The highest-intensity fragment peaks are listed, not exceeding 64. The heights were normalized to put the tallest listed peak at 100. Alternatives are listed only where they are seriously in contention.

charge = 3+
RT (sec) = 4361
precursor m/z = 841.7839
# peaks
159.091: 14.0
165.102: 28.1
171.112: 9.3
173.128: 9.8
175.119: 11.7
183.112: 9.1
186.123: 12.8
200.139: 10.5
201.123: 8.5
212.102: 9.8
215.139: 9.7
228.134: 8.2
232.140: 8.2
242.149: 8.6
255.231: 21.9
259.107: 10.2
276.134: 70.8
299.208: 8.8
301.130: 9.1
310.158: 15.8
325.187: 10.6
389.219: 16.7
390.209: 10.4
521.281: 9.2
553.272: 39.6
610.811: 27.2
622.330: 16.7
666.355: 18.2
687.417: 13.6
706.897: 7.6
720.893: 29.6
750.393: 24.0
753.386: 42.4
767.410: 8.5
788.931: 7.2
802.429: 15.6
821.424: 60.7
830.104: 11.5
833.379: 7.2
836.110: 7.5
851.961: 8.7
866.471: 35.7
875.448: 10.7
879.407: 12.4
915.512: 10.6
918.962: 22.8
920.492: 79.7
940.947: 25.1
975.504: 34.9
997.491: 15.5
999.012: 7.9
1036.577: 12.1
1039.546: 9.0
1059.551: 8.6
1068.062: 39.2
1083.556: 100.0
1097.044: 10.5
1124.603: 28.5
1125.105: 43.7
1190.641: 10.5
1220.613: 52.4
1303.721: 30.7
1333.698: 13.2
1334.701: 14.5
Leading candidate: FQLGKLSSESLLHYVAQTFAAGR (0.99)
Modified residues: none | Calculated monoisotopic mass: 2522.3282 Da | Cleavages seen: 17 of 22 | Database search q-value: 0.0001 | Taxon: Drosophila melanogaster | Neutral mass: 2522.330 Da
Fragment assignments: y(10) (1083.556), y(9) (920.492), b(2) (276.134), y(8) (821.424), y(11) (1220.613), y(21) 2+ 13C (1125.105), y(20) 2+ (1068.062), y(18) 2+ (975.504), b(12) (1303.721), b(13) 2+ (720.893), y(21) 2+ (1124.603), y(11) 2+ (610.811), y(7) (750.393), y(17) 2+ (918.962), y(6) (622.330), b(3) (389.219), b(14) 2+ (802.429), y(12) 13C (1334.701), b(6) (687.417), y(12) (1333.698), int GK (186.123), y(1) (175.119), y(16) 2+ (875.448), b(11) (1190.641), b(2)-NH3 (259.107), int LS-CO (173.128), int LG (171.112), y(5) (521.281), int LS-H2O (183.112), int HY (301.130), y(19) 2+ (1039.546), int LGK (299.208), b(15) 2+ (851.961), b(10)-H2O (1059.551), int QL (242.149), int LS (201.123), y(14) 2+ (767.410), y(2) (232.140), precursor-NH3 3+ (836.110)

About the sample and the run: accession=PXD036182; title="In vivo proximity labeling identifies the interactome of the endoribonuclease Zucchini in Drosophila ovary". The sample originates from Drosophila melanogaster. Protease: trypsin. Fragmentation by HCD; spectra measured on Orbitrap Eclipse.